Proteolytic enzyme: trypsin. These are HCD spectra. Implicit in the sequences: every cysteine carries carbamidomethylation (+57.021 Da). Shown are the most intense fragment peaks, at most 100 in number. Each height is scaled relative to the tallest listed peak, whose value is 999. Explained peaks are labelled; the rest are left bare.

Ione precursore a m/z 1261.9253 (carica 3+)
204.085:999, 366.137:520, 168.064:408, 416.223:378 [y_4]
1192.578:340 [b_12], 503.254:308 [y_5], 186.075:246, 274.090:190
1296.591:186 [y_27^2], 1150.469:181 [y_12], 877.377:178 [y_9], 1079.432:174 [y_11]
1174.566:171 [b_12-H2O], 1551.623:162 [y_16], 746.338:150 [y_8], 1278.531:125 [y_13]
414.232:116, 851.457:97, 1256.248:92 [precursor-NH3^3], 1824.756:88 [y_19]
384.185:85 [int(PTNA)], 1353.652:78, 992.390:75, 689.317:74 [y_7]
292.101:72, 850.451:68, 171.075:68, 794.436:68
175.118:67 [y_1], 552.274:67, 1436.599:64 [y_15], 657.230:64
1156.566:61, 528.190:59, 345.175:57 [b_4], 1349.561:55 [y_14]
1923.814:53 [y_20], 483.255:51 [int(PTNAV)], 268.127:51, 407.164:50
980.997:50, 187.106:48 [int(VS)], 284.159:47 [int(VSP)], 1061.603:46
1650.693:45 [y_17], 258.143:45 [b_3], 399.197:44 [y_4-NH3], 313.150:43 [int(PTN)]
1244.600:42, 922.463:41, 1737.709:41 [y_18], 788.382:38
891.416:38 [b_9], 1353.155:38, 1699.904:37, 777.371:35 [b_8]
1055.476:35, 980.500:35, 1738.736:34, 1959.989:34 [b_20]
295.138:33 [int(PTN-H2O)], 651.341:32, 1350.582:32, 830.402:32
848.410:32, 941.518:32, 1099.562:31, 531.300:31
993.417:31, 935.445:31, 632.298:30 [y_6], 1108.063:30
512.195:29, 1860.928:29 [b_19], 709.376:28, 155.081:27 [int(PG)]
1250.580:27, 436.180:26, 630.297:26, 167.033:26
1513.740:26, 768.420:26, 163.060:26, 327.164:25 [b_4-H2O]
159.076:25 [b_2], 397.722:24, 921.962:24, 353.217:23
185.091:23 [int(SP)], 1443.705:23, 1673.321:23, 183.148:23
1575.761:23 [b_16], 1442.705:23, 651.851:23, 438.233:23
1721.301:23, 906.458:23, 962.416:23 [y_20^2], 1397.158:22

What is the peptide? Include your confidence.
SAVSPSTFNTSIPTNAVSVVSSVDSAQASDMGGESPGSR, very strong